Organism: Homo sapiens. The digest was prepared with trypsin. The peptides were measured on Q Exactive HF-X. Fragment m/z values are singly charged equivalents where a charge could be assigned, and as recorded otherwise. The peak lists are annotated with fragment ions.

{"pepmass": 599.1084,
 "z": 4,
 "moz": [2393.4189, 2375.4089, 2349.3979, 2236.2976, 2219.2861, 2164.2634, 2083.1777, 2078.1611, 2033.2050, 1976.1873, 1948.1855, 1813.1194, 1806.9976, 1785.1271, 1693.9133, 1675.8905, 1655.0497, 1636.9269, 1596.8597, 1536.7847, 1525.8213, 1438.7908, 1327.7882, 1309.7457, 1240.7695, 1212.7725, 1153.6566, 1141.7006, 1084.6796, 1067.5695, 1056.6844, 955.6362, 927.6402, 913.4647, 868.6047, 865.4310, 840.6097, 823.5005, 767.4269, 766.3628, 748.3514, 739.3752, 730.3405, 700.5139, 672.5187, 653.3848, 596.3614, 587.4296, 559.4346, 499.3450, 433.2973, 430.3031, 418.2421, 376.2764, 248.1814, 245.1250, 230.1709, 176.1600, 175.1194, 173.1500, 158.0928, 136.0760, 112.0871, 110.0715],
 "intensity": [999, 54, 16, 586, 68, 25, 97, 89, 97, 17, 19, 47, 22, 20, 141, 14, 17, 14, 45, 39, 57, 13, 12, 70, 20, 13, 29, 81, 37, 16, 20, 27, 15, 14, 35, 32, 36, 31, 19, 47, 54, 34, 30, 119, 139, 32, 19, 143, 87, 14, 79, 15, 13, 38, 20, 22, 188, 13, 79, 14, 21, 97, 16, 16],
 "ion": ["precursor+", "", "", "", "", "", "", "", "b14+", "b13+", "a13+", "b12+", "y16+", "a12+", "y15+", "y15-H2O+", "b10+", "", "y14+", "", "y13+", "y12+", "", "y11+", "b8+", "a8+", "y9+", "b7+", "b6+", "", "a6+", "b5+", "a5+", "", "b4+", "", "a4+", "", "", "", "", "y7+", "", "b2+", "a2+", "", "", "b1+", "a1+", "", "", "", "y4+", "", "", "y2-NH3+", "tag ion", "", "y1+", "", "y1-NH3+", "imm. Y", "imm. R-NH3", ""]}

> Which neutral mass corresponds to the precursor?
2392.404 Da, calculated as (m/z − 1.00728) × 4.

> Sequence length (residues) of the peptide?
It contains 17 residues.

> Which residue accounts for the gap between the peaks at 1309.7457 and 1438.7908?
The match is glutamate (E): gap 129.0451, residue mass 129.0426.

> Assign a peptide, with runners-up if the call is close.
  [+229.1629]-K[+229.1629]LPASEGVGK[+229.1629]GTYGVSR 99%

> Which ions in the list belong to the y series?
y1, y4, y7, y9, y11, y12, y13, y14, y15 and y16.

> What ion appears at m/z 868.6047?
The m/z 868.6047 peak is b4+, meaning the first 4 residues (KLPA), charge 1+.

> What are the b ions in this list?
b1, b2, b4, b5, b6, b7, b8, b10, b12, b13 and b14.